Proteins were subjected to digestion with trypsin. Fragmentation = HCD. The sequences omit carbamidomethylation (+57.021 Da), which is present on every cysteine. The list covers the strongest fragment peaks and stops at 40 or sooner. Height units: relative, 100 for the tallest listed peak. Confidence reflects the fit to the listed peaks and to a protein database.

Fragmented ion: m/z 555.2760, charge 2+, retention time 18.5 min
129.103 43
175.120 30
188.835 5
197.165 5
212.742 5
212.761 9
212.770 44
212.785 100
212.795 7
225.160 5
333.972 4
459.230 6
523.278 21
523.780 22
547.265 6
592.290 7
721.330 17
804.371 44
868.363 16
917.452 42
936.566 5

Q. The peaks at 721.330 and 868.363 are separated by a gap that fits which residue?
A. The step is 147.033; methionine (M) with oxidation has residue mass 147.035 and matches it.

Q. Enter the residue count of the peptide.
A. 8 residues in total.

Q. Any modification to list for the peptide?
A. Yes. To report: oxidation on M3.

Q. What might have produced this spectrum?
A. KLM[Oxidation]EECKR
Match confidence: very high

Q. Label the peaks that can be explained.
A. {"y1": 175.120, "y4": 592.290, "y5": 721.330, "y6": 868.363, "y6-64": 804.371, "y7-64": 917.452, "b2-17": 225.160, "precursor-64^2": 523.278, "precursor-64^2 iso1": 523.780}